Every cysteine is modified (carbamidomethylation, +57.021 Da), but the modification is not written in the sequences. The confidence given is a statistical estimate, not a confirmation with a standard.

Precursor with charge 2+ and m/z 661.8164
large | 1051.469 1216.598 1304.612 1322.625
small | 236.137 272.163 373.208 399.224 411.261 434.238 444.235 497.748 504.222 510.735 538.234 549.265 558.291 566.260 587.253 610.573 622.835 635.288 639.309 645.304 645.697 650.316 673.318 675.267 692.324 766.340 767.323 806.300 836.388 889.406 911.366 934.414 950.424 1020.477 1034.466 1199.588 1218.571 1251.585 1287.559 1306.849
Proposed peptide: AK(+72.02)TNADTDGMVK 90%
Modified residues: lactylation on K2
Elemental formula: C53H91N15O22S
Precursor error: -0.1 ppm
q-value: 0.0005
Species: Mus musculus
Neutral mass: 1321.618 Da
Peak identities:
272.163 b2
373.208 b3
434.238 y4
549.265 y5
558.291 b5
650.316 y6
673.318 b6
836.388 y8
889.406 b8
950.424 y9
1034.466 y10-NH3
1051.469 y10
1251.585 y11
1322.625 p

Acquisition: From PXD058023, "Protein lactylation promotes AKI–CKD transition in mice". Sample organism: Mus musculus. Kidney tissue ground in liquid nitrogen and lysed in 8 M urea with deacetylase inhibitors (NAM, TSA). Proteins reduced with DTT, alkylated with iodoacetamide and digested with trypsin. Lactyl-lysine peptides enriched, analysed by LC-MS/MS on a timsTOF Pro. Peptides were produced with trypsin as the protease. The mass spectrometer used for acquisition was timsTOF Pro. The software merged each recognised isotope cluster into one peak at charge 1.